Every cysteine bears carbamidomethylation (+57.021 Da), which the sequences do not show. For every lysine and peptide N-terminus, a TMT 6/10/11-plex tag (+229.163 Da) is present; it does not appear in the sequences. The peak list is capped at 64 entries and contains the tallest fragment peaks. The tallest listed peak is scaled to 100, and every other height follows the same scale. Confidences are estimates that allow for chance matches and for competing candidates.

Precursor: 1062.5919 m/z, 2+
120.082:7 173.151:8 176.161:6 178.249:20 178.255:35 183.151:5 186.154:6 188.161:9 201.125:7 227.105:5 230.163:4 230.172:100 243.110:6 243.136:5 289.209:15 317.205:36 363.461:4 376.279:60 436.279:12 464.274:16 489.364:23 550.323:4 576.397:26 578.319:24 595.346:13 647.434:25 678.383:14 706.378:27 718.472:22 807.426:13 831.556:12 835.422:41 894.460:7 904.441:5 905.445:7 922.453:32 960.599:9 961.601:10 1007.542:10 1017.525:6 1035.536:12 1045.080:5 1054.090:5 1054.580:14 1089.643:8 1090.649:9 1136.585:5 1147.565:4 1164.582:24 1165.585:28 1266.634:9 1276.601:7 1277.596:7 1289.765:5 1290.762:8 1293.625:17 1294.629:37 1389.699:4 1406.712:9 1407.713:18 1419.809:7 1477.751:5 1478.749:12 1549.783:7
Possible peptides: {"SFNQESLEELAASLK": "99%"}
Mods: only the fixed ones
Calculated mass: 2123.1516 Da
Share of listed intensity explained: 74%
Cleavages seen: 14 of 14
Organism: Desulfitobacterium hafniense
Order not shown by the fragments: none
Explained peaks:
immonium F: 120.082
internal-SL: 201.125
intact tag: 230.172
internal-NQ: 243.110
internal-LE: 243.136
a1+: 289.209
b1+: 317.205
y1+: 376.279
a2+: 436.279
b2+: 464.274
y2+: 489.364
a3+: 550.323
y3+: 576.397
b3+: 578.319
y4+: 647.434
a4+: 678.383
b4+: 706.378
y5+: 718.472
a5+: 807.426
y6+: 831.556
b5+: 835.422
a6+: 894.460
b6-H2O+: 904.441
b6+: 922.453
y7+: 960.599
y7+ M+1: 961.601
a7+: 1007.542
b7-H2O+: 1017.525
b7+: 1035.536
y8+: 1089.643
y8+ M+1: 1090.649
a8+: 1136.585
b8-NH3+: 1147.565
b8+: 1164.582
b8+ M+1: 1165.585
b9-NH3+: 1276.601
b9-NH3+ M+1: 1277.596
y10+: 1289.765
b9+: 1293.625
b10+: 1406.712
b11+: 1477.751

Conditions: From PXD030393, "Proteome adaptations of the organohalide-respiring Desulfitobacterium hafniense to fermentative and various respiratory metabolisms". Sample: Desulfitobacterium hafniense DCB-2. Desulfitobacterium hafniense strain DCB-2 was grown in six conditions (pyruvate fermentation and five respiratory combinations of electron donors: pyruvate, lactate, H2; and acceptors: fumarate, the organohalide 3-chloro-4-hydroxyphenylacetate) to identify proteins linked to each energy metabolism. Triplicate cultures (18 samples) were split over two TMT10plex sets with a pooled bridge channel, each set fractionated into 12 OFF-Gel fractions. Experimental condition: strain: DCB-2; material: cells; extract: OFF-Gel peptide fraction; fraction: 01. The digesting enzyme was trypsin. These are HCD spectra acquired on Orbitrap Fusion Lumos.